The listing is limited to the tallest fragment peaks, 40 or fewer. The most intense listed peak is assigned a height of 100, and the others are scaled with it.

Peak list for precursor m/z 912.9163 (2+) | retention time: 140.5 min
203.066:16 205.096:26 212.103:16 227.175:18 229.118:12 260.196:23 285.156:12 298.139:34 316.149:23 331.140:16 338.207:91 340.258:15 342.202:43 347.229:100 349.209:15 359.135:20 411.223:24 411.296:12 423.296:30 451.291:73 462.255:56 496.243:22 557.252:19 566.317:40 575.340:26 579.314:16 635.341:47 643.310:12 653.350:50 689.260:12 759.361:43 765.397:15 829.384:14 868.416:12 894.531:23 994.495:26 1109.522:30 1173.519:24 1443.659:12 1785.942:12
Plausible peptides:
- GFIGNYDGATWFM(+15.99)TTK (90%)
PTMs: oxidation on M13
Chemical formula: C84H117N19O25S
Explained intensity: 18%
Bonds covered: 6 of 15
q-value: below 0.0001
Precursor neutral mass: 1823.818 Da
Residues the ladder does not order: G1-F2, I3-Y6, D7-T10, T14-K16
Peaks accounted for: b_2 = 205.096, y_3 = 349.209, y_4 = 496.243, y_5-CH4SO = 579.314, y_5 = 643.310, y_6 = 829.384, y_9-CH4SO = 994.495, y_10-CH4SO = 1109.522, y_10 = 1173.519, y_13-CH4SO = 1443.659

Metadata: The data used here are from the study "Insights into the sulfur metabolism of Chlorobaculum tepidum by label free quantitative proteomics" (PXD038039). Sample organism: Chlorobaculum tepidum TLS. Sample conditions: material: whole cell lysate; time: 20 hours post incubation. enzyme=trypsin. Precursor fragmentation: HCD.